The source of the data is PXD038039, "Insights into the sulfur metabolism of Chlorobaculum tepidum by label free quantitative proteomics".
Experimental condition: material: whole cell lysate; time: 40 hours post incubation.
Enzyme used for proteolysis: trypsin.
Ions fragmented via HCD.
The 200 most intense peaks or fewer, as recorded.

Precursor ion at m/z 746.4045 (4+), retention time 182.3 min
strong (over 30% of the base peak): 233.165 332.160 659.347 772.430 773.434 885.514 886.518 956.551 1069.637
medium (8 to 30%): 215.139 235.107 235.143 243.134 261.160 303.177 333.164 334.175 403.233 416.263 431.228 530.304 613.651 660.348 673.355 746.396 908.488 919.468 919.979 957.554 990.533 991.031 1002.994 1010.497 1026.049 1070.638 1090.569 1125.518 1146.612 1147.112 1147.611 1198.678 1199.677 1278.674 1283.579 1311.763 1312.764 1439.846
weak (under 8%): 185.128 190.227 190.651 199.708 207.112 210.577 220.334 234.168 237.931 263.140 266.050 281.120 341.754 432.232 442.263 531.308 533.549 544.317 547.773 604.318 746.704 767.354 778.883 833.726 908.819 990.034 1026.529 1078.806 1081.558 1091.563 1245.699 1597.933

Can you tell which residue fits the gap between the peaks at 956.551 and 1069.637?
The spacing comes out at 113.086. That corresponds to leucine or isoleucine (L/I), residue mass 113.084.

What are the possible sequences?
1. FIPAYVIEAHEDASKLELALIENIQR [firm, 99%]

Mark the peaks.
303.177 -> y2; 416.263 -> y3; 530.304 -> y4; 659.347 -> y5; 772.430 -> y6; 885.514 -> y7; 956.551 -> y8; 1069.637 -> y9; 1198.678 -> y10; 1311.763 -> y11; 1439.846 -> y12; 1597.933 -> y14; 990.034 -> y17(2+); 1146.612 -> y20(2+); 261.160 -> b2; 1081.558 -> y19-NH3(2+); 233.165 -> a2; 185.128 -> internal-LA; 207.112 -> internal-AY-CO; 215.139 -> internal-IE-CO; 235.107 -> internal-AY; 235.143 -> internal-YV-CO; 243.134 -> internal-IE; 263.140 -> internal-YV; 332.160 -> internal-PAY; 334.175 -> internal-AYV; 431.228 -> internal-PAYV; 673.355 -> internal-PAYVIE; 234.168 -> a2 13C; 333.164 -> internal-PAY 13C; 432.232 -> internal-PAYV 13C; 531.308 -> y4 13C; 660.348 -> y5 13C; 773.434 -> y6 13C; 886.518 -> y7 13C; 957.554 -> y8 13C; 990.533 -> y17(2+) 13C; 991.031 -> y17(2+) 13C2; 1070.638 -> y9 13C; 1147.112 -> y20(2+) 13C; 1147.611 -> y20(2+) 13C2; 1199.677 -> y10 13C; 1312.764 -> y11 13C

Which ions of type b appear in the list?
b2.

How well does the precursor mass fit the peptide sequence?
m/z calculated: 746.4038. Resulting error: +0.9 ppm.

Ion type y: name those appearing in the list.
y2, y3, y4, y5, y6, y7, y8, y9, y10, y11, y12, y14, y17 and y20.

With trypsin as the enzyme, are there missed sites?
Yes; the enzyme missed 1, after K15.